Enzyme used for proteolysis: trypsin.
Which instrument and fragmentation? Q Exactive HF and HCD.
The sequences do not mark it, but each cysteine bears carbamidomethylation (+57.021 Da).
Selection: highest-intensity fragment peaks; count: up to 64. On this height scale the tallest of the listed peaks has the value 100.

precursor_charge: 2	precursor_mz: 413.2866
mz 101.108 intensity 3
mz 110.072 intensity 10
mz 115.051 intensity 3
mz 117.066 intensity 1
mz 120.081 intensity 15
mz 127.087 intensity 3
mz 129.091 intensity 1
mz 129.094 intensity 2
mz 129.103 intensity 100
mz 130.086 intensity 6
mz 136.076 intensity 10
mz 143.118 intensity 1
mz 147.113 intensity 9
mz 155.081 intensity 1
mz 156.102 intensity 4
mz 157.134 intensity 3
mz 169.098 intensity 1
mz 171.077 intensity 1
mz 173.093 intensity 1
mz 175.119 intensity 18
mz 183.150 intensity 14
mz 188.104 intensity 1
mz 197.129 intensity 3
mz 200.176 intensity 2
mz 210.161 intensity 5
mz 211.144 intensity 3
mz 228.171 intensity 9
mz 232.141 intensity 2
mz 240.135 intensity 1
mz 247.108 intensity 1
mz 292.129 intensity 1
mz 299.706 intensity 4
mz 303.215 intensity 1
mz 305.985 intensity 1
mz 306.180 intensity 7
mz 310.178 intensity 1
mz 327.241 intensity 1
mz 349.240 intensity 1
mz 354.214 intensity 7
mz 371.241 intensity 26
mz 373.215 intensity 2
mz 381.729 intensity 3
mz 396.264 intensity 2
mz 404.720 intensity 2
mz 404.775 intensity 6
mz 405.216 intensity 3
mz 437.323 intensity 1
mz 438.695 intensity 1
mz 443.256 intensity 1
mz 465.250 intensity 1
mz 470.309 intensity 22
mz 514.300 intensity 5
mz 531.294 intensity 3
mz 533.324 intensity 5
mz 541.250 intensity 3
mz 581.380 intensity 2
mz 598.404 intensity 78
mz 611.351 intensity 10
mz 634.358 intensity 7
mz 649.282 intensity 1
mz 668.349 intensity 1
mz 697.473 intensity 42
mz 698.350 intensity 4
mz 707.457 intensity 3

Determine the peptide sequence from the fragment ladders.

The neutral mass is 824.559 Da for the 2+ precursor at m/z 413.2866.

The y series is read from the C-terminus and starts from water plus a proton (19.018):
y1 175.119: +156.101 = R
y3 371.241: +196.122 = a gap that could be P + V
y4 470.309: +99.068 = V
y5 598.404: +128.095 = K
y6 697.473: +99.069 = V
From the last y ion up to MH+: 128.09 = K

Reading, N- to C-terminus: KVKV[gap 196.122]R (unresolved stretches are given as masses).

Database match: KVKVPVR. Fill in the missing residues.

Gap 196.122 -> PV (196.121)
Total: 824.560 Da calculated, 824.559 Da from the precursor.

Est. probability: 99%
Identified fragments: {"175.119": "y1", "371.241": "y3", "470.309": "y4", "598.404": "y5", "299.706": "y5++", "697.473": "y6", "349.240": "y6++", "228.171": "b2", "354.214": "y3-NH3", "581.380": "y5-NH3", "210.161": "b2-H2O", "211.144": "b2-NH3", "437.323": "b4-H2O", "101.108": "a1", "200.176": "a2", "404.775": "prec-NH3++", "197.129": "internal VP", "327.241": "internal VKV"}